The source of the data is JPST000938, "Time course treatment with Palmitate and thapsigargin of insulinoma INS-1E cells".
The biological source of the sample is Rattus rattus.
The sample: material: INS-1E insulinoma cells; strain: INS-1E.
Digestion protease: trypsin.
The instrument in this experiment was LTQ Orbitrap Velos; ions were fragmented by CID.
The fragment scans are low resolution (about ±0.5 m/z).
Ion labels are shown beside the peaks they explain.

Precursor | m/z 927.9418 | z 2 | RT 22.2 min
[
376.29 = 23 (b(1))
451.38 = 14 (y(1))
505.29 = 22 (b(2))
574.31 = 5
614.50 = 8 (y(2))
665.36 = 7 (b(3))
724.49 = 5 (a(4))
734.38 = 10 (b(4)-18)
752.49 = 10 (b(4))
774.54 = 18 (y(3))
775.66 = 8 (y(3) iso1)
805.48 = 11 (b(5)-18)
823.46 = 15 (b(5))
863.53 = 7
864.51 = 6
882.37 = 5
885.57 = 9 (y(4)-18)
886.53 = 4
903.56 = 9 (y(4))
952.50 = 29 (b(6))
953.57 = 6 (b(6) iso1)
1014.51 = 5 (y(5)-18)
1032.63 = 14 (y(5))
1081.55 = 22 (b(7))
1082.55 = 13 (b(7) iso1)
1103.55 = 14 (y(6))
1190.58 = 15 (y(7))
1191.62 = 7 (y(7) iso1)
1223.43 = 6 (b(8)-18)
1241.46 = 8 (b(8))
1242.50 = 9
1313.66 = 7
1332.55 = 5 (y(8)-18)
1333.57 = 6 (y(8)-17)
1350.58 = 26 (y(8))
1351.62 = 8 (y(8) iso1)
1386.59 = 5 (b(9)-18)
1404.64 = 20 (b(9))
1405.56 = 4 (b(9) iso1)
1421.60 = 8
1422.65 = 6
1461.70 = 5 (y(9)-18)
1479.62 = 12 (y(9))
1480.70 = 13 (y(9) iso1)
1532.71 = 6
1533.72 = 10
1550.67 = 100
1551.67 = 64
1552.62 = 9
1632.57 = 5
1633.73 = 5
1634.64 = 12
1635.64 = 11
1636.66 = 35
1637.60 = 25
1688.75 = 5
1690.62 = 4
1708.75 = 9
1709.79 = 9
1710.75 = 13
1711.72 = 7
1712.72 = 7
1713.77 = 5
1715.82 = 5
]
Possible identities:
1. (+304.21)-AEC(+57.02)SAEEC(+57.02)YK(+304.21), probability 99%
PTMs: an iTRAQ 8-plex tag on the N-terminus, carbamidomethylation on C3, carbamidomethylation on C8 and an iTRAQ 8-plex tag on K10 | Matched intensity: 50% | Backbone bonds with an ion: 9 of 9 | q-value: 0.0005 | Observed mass: 1853.869 Da | Residues whose order the peaks leave open: none